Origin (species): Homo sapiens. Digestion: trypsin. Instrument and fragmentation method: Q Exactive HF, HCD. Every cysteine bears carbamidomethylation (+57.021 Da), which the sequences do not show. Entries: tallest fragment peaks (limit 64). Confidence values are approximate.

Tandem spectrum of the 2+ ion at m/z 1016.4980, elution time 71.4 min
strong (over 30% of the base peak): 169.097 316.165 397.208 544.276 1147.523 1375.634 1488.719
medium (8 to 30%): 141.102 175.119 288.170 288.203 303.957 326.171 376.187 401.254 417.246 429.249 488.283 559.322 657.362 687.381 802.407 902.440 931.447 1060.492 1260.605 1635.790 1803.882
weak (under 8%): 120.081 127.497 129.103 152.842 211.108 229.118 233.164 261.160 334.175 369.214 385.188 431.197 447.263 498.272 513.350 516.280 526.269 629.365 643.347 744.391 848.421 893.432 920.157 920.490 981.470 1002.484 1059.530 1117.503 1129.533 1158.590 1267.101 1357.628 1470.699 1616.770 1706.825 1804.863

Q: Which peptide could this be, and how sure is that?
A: (+42.01)-SVPAFIDISEEDQAAELR
Confidence: very high, 99%
Other contenders: nothing close

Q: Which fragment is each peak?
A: {"175.119": "y1", "288.203": "y2", "417.246": "y3", "488.283": "y4", "559.322": "y5", "687.381": "y6", "802.407": "y7", "931.447": "y8", "1060.492": "y9", "1147.523": "y10", "1260.605": "y11", "1375.634": "y12", "1488.719": "y13", "1635.790": "y14", "1706.825": "y15", "1803.882": "y16", "902.440": "y16++", "229.118": "b2", "326.171": "b3", "397.208": "b4", "544.276": "b5", "657.362": "b6", "1357.628": "y12-H2O", "1470.699": "y13-H2O", "893.432": "y16-H2O++", "211.108": "b2-H2O", "526.269": "b5-H2O", "369.214": "a4", "516.280": "a5", "629.365": "a6", "141.102": "int PA-CO", "169.097": "int PA", "233.164": "int FI-CO", "261.160": "int FI", "316.165": "int PAF", "376.187": "int FID", "429.249": "int PAFI", "120.081": "immonium F"}

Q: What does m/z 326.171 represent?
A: The ion b3 gives the peak at m/z 326.171; it corresponds to the first 3 residues (SVP), charge 1+.

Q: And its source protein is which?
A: Eukaryotic translation initiation factor 3 subunit M (EIF3M, Q7L2H7), residues 2 to 19.

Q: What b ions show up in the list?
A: b2, b3, b4, b5 and b6.